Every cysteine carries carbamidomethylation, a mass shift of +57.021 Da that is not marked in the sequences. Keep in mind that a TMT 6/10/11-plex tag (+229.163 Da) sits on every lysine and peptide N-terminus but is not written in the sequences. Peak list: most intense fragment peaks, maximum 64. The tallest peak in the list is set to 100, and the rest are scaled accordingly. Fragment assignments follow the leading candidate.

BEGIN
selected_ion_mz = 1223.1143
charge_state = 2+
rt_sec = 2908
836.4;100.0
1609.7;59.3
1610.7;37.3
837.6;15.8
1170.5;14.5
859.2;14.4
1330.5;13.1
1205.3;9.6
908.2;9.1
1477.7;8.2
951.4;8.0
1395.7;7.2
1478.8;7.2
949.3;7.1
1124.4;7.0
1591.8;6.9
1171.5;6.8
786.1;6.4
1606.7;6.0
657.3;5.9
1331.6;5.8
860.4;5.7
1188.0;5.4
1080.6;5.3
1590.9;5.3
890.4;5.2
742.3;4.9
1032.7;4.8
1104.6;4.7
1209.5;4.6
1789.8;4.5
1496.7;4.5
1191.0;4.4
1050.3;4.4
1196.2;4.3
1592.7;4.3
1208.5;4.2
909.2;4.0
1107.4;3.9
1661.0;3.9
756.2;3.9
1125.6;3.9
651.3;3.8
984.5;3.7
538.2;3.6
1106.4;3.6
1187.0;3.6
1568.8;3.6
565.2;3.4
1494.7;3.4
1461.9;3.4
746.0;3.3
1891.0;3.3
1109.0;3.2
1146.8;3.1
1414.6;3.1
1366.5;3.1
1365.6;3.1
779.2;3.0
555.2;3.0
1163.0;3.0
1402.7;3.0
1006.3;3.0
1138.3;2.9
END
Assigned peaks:
- 555.2: y5
- 836.4: y8 +PLA
- 951.4: y9 +D
- 1080.6: y10 +E
- 1209.5: y11 +E
- 1395.7: y12 +W
- 1496.7: y13 +T
- 657.3: b4
- 786.1: b5 +E
- 949.3: b6 +Y
- 1050.3: b7 +T
- 1365.6: b9 +WE
- 1494.7: b10 +E
- 1609.7: b11 +D
- 1891.0: b14 +PLA
- 538.2: y5-NH3
- 1477.7: b10-NH3
- 1208.5: a8
- 837.6: y8 M+1
- 1366.5: b9 M+1
- 1610.7: b11 M+1
Best hit: SPNEEYTWEEDPLAGIIPR - 99%
Precursor error: +3.2 ppm
Share of listed intensity explained: 57%
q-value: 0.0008
Protein match: Kinesin-like protein KIF11 (KIF11, P52732)
Location: 120-138
Organism: Homo sapiens

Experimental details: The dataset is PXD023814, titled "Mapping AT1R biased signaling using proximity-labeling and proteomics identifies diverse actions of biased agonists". Sample species: Homo sapiens. Sample conditions: material: cells (streptavidin-enriched proximity-labeled proteins); genotype: doxycycline-inducible AT1R-APEX overexpression; extract: biotin-streptavidin enrichment; method: TMT multiplexed labeling, Orbitrap. Peptides were generated by digestion with trypsin. Precursor fragmentation: CID. Fragment masses are of low resolution, good to about 0.5 m/z.